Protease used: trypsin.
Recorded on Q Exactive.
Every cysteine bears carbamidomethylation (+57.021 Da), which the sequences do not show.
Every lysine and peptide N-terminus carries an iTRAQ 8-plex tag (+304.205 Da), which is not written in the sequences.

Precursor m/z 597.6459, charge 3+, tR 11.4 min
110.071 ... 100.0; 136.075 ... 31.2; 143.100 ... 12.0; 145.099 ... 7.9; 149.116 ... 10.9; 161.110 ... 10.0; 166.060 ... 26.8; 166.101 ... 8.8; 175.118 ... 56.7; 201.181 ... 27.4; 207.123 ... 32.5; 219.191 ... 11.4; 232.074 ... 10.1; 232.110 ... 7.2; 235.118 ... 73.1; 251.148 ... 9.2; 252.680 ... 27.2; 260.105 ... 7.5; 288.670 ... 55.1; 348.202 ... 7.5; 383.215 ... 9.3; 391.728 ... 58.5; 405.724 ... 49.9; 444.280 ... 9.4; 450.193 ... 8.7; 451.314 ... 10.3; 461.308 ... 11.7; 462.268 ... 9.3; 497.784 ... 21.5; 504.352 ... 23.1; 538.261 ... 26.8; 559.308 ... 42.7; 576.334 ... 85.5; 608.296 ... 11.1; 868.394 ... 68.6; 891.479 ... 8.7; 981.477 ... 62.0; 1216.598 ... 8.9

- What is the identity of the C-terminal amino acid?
  Arginine (R).

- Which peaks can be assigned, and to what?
  175.118 y1 +R, 538.261 y4 +AYE, 868.394 y7 +ACV, 981.477 y8 +L, 608.296 y10++ +PH, 461.308 b1 +R, 576.334 b2 +D, 288.670 b2++, 405.724 b4++ +PH, 462.268 b5++ +L, 497.784 b6++ +A, 450.193 y3-NH3, 559.308 b2-NH3, 207.123 internal PH-CO, 232.074 internal AC, 232.110 internal CV-CO, 235.118 internal PH, 251.148 internal HL, 260.105 internal CV, 348.202 internal PHL, 110.071 immonium H, 136.075 immonium Y

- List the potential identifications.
  RDPHLACVAYER
Chance of being right: 0.99